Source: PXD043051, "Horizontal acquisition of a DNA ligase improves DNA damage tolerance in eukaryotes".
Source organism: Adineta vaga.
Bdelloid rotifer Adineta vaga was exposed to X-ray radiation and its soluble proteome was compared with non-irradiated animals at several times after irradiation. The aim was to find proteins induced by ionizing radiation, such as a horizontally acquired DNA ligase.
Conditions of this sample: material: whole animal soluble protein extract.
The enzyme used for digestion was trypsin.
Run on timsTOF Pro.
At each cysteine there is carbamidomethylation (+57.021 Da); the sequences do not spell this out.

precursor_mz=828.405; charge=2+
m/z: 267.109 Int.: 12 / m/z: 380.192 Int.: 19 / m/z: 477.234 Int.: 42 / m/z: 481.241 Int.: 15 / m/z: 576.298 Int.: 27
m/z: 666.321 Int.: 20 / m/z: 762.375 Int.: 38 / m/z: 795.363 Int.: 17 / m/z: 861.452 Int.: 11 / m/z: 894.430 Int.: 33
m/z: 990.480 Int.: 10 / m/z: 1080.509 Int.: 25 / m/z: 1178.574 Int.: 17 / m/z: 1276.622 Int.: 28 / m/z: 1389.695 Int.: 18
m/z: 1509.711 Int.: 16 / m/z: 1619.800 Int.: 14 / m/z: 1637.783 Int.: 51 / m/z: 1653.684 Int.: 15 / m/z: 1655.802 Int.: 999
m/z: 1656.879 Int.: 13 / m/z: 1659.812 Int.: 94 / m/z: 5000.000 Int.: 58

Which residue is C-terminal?
K = lysine.

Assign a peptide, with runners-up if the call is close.
HEITGQEVWVSNEK 0.99

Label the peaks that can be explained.
* 1655.802 = prec
* 477.234 = y4
* 762.375 = y6
* 894.430 = b8
* 1276.622 = y11
* 576.298 = y5
* 1080.509 = b9
* 666.321 = b6
* 380.192 = b3
* 1389.695 = y12
* 795.363 = b7
* 1509.711 = b13
* 481.241 = b4
* 267.109 = b2
* 861.452 = y7
* 990.480 = y8

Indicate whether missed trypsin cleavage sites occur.
Missed sites: 0.